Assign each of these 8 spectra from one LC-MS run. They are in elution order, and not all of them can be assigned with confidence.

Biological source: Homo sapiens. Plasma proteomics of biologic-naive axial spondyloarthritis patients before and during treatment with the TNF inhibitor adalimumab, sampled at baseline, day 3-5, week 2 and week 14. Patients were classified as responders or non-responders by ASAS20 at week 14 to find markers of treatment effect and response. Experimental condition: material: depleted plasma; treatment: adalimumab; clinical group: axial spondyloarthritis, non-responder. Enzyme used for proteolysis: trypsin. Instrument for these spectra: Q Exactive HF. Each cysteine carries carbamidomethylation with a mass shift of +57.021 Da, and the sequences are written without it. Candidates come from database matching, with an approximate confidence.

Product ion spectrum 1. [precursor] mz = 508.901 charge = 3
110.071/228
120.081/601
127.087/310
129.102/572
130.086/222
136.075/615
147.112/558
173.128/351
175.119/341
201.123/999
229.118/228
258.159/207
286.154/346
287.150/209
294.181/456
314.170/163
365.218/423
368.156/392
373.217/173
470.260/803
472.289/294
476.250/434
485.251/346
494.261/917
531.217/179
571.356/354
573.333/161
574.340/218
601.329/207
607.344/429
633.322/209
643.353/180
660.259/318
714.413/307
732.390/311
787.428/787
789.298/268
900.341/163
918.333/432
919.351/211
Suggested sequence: TEHYEEQ[Deamidated]IEAFK
Chance of being right: 0.95
Molecular formula: C68H97N15O25; From protein: Complement component C9 (C9, P02748); Order not fixed by the main ion series: T1-H3
Fragment ions:
110.071/228 [imm. H]
120.081/601 [imm. F]
127.087/310 [?]
129.102/572 [y1-18]
130.086/222 [y1-17]
136.075/615 [imm. Y]
147.112/558 [y1]
173.128/351 [?]
175.119/341 [?]
201.123/999 [?]
229.118/228 [?]
258.159/207 [?]
286.154/346 [?]
287.150/209 [?]
294.181/456 [y2]
314.170/163 [internal IEA]
365.218/423 [y3]
368.156/392 [b3]
373.217/173 [?]
470.260/803 [?]
472.289/294 [?]
476.250/434 [y4-18]
485.251/346 [?]
494.261/917 [y4]
531.217/179 [b4]
571.356/354 [?]
573.333/161 [?]
574.340/218 [?]
601.329/207 [?]
607.344/429 [y5]
633.322/209 [?]
643.353/180 [?]
660.259/318 [b5]
714.413/307 [?]
732.390/311 [?]
787.428/787 [?]
789.298/268 [b6]
900.341/163 [b7-18]
918.333/432 [b7]
919.351/211 [?]

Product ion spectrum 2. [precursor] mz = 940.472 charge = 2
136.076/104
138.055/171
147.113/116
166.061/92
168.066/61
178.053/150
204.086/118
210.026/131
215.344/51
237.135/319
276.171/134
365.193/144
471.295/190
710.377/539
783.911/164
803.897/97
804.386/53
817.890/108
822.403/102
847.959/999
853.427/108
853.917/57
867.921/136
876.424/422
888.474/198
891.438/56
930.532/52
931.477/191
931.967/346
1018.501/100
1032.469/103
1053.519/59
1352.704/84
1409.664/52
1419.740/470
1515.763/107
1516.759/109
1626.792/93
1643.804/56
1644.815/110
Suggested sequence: VHQYFNVELIQPGAVK + a calcium ion in place of two protons (+37.947 Da) (site open)
Chance of being right: 0.40
Fragment ions:
136.076/104 [imm. Y]
138.055/171 [?]
147.113/116 [y1]
166.061/92 [?]
168.066/61 [?]
178.053/150 [?]
204.086/118 [?]
210.026/131 [?]
215.344/51 [?]
237.135/319 [b2]
276.171/134 [?]
365.193/144 [b3]
471.295/190 [y5]
710.377/539 [?]
783.911/164 [?]
803.897/97 [?]
804.386/53 [?]
817.890/108 [b14^2+]
822.403/102 [y14^2+]
847.959/999 [?]
853.427/108 [?]
853.917/57 [?]
867.921/136 [?]
876.424/422 [?]
888.474/198 [?]
891.438/56 [?]
930.532/52 [?]
931.477/191 [precursor-18^2+]
931.967/346 [precursor-17^2+]
1018.501/100 [?]
1032.469/103 [?]
1053.519/59 [?]
1352.704/84 [y12]
1409.664/52 [b11]
1419.740/470 [?]
1515.763/107 [y13]
1516.759/109 [y13 iso1]
1626.792/93 [y14-17]
1643.804/56 [y14]
1644.815/110 [y14 iso1]

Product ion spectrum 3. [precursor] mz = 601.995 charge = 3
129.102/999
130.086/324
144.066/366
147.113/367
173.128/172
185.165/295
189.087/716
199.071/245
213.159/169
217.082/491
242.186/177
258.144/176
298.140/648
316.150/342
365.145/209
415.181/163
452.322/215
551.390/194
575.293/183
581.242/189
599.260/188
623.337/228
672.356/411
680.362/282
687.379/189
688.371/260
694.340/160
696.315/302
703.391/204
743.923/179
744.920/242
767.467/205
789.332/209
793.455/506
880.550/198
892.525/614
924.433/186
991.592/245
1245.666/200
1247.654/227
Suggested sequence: DTVIKPLLVEPEGLEK with an aluminium ion in place of three protons (+23.958 Da) (unlocalised)
Chance of being right: 0.90
From protein: Alpha-2-macroglobulin (A2M, P01023)
Fragment ions:
129.102/999 [y1-18]
130.086/324 [y1-17]
144.066/366 [?]
147.113/367 [y1]
173.128/172 [?]
185.165/295 [internal VI-28]
189.087/716 [a2]
199.071/245 [b2-18]
213.159/169 [internal VI]
217.082/491 [b2]
242.186/177 [internal IK]
258.144/176 [y2-18]
298.140/648 [b3-18]
316.150/342 [b3]
365.145/209 [?]
415.181/163 [?]
452.322/215 [internal IKPL]
551.390/194 [?]
575.293/183 [?]
581.242/189 [?]
599.260/188 [?]
623.337/228 [?]
672.356/411 [y6]
680.362/282 [?]
687.379/189 [?]
688.371/260 [y12^2+]
694.340/160 [?]
696.315/302 [?]
703.391/204 [?]
743.923/179 [?]
744.920/242 [y13^2+]
767.467/205 [b7]
789.332/209 [?]
793.455/506 [?]
880.550/198 [b8]
892.525/614 [?]
924.433/186 [y8]
991.592/245 [?]
1245.666/200 [?]
1247.654/227 [y11]

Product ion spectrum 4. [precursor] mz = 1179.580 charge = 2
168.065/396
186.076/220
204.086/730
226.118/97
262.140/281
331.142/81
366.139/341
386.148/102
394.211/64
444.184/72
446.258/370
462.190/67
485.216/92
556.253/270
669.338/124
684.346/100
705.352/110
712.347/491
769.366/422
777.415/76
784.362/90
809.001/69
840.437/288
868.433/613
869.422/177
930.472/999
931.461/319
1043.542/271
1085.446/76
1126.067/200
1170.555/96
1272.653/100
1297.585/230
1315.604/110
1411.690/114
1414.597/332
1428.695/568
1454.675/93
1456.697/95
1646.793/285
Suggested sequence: SITCIHGVW[Dioxidation]TQLPQCVAIDK
Chance of being right: 0.40
Fragment ions:
168.065/396 [?]
186.076/220 [?]
204.086/730 [?]
226.118/97 [internal PQ]
262.140/281 [y2]
331.142/81 [internal CVA]
366.139/341 [?]
386.148/102 [internal PQC]
394.211/64 [?]
444.184/72 [b4-18]
446.258/370 [y4]
462.190/67 [?]
485.216/92 [internal PQCV]
556.253/270 [internal PQCVA]
669.338/124 [internal PQCVAI]
684.346/100 [a6]
705.352/110 [y6]
712.347/491 [b6]
769.366/422 [b7]
777.415/76 [?]
784.362/90 [?]
809.001/69 [?]
840.437/288 [a8]
868.433/613 [b8]
869.422/177 [?]
930.472/999 [y8]
931.461/319 [?]
1043.542/271 [y9]
1085.446/76 [?]
1126.067/200 [?]
1170.555/96 [precursor-18^2+]
1272.653/100 [y11]
1297.585/230 [b11-18]
1315.604/110 [b11]
1411.690/114 [b12-17]
1414.597/332 [?]
1428.695/568 [b12]
1454.675/93 [?]
1456.697/95 [?]
1646.793/285 [y14]

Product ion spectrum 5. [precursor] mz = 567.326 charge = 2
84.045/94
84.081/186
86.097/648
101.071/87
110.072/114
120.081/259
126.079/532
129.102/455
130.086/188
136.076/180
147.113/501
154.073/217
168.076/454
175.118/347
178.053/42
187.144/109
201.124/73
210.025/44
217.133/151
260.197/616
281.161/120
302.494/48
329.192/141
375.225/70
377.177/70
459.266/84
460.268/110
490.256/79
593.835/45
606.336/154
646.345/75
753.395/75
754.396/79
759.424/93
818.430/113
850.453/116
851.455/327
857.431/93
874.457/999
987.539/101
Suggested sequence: RLW[Trp->Kynurenin]WLDLK
Chance of being right: 0.80
Fragment ions:
84.045/94 [?]
84.081/186 [imm. K-17]
86.097/648 [imm. L/I]
101.071/87 [?]
110.072/114 [?]
120.081/259 [?]
126.079/532 [?]
129.102/455 [y1-18]
130.086/188 [y1-17]
136.076/180 [?]
147.113/501 [y1]
154.073/217 [?]
168.076/454 [?]
175.118/347 [?]
178.053/42 [?]
187.144/109 [?]
201.124/73 [?]
210.025/44 [?]
217.133/151 [?]
260.197/616 [y2]
281.161/120 [?]
302.494/48 [?]
329.192/141 [?]
375.225/70 [y3]
377.177/70 [?]
459.266/84 [?]
460.268/110 [b3]
490.256/79 [?]
593.835/45 [?]
606.336/154 [?]
646.345/75 [b4]
753.395/75 [?]
754.396/79 [?]
759.424/93 [b5]
818.430/113 [?]
850.453/116 [?]
851.455/327 [?]
857.431/93 [b6-17]
874.457/999 [b6]
987.539/101 [b7]

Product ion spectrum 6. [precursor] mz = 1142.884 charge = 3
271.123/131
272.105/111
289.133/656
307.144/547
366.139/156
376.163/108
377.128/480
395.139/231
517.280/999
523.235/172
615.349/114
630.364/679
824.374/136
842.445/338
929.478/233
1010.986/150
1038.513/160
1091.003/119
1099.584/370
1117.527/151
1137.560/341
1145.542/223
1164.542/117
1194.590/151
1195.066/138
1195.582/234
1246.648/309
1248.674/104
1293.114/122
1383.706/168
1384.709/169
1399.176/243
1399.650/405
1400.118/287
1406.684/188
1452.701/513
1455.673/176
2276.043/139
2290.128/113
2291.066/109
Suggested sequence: FSCKPGFTIVGPN[Deamidated]SVQCYHFGLSPDLPICK
Chance of being right: 0.95
Molecular formula: C155H232N38O44S3; From protein: Complement factor H (CFH, P08603); Order not fixed by the main ion series: F1-C3, P5-F7, T8-I9, P12-N13, S14-Y18, G21-L22, P24-D25, P27-I28, C29-K30
Fragment ions:
271.123/131 [?]
272.105/111 [?]
289.133/656 [y2-18]
307.144/547 [y2]
366.139/156 [?]
376.163/108 [internal SCK]
377.128/480 [b3-18]
395.139/231 [b3]
517.280/999 [y4]
523.235/172 [b4]
615.349/114 [internal PGFTIV]
630.364/679 [y5]
824.374/136 [b7]
842.445/338 [y7]
929.478/233 [y8]
1010.986/150 [y17^2+]
1038.513/160 [b9]
1091.003/119 [b19^2+]
1099.584/370 [y10]
1117.527/151 [?]
1137.560/341 [b10]
1145.542/223 [y20^2+]
1164.542/117 [b20^2+]
1194.590/151 [b11]
1195.066/138 [y21^2+]
1195.582/234 [?]
1246.648/309 [y11]
1248.674/104 [?]
1293.114/122 [b23^2+]
1383.706/168 [y12]
1384.709/169 [y12 iso1]
1399.176/243 [?]
1399.650/405 [?]
1400.118/287 [?]
1406.684/188 [b13]
1452.701/513 [y26^2+]
1455.673/176 [b26^2+]
2276.043/139 [?]
2290.128/113 [?]
2291.066/109 [?]

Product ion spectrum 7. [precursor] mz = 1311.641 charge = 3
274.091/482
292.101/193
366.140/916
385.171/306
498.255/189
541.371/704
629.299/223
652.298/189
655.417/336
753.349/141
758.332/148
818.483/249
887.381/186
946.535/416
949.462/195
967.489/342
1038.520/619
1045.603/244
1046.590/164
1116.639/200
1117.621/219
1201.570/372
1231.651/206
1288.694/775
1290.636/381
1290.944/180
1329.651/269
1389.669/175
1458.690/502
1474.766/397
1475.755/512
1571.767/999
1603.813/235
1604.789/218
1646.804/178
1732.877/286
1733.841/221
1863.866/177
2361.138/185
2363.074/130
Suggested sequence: GGASEHITTLAYQELPTADLMQ[Deamidated]EWGDAVQYNPAIIK as its M+1 isotope
Chance of being right: 0.90
Molecular formula: C175H267N43O58S; From protein: Complement component C8 beta chain (C8B, P07358); Order not fixed by the main ion series: G1-I7, T9-L10, P16-L20, P32-K36
Fragment ions:
274.091/482 [?]
292.101/193 [?]
366.140/916 [?]
385.171/306 [internal PTAD]
498.255/189 [internal PTADL]
541.371/704 [y5]
629.299/223 [internal PTADLM]
652.298/189 [b7]
655.417/336 [y6]
753.349/141 [b8]
758.332/148 [?]
818.483/249 [y7]
887.381/186 [?]
946.535/416 [y8]
949.462/195 [b10-18]
967.489/342 [b10]
1038.520/619 [b11]
1045.603/244 [y9]
1046.590/164 [?]
1116.639/200 [y10]
1117.621/219 [?]
1201.570/372 [b12]
1231.651/206 [y11]
1288.694/775 [y12]
1290.636/381 [?]
1290.944/180 [?]
1329.651/269 [b13]
1389.669/175 [?]
1458.690/502 [b14]
1474.766/397 [y13]
1475.755/512 [?]
1571.767/999 [b15]
1603.813/235 [y14]
1604.789/218 [?]
1646.804/178 [?]
1732.877/286 [y15]
1733.841/221 [?]
1863.866/177 [y16]
2361.138/185 [y21]
2363.074/130 [?]

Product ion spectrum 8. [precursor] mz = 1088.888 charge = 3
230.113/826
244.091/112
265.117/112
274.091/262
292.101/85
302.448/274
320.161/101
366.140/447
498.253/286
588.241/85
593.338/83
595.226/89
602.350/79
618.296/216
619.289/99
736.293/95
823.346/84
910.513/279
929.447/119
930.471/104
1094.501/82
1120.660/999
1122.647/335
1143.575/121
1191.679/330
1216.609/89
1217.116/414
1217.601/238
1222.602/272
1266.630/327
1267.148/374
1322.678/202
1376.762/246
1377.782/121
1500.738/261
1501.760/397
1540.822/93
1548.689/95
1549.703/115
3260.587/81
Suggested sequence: DM[Oxidation]FGSQPPLELIRLWIDYGFWYDRTK as its M+2 isotope
Chance of being right: 0.35
Close rivals: DMFGSQPPLELIRLW[Oxidation]IDYGFWYDRTK as its M+2 isotope - 0.15
Localization is not certain.
Fragment ions (best match):
230.113/826 [?]
244.091/112 [?]
265.117/112 [?]
274.091/262 [?]
292.101/85 [?]
302.448/274 [?]
320.161/101 [?]
366.140/447 [?]
498.253/286 [?]
588.241/85 [?]
593.338/83 [?]
595.226/89 [?]
602.350/79 [?]
618.296/216 [y9^2+]
619.289/99 [?]
736.293/95 [?]
823.346/84 [?]
910.513/279 [?]
929.447/119 [?]
930.471/104 [?]
1094.501/82 [?]
1120.660/999 [?]
1122.647/335 [?]
1143.575/121 [?]
1191.679/330 [?]
1216.609/89 [?]
1217.116/414 [?]
1217.601/238 [?]
1222.602/272 [?]
1266.630/327 [?]
1267.148/374 [?]
1322.678/202 [?]
1376.762/246 [?]
1377.782/121 [?]
1500.738/261 [b13]
1501.760/397 [?]
1540.822/93 [?]
1548.689/95 [?]
1549.703/115 [?]
3260.587/81 [?]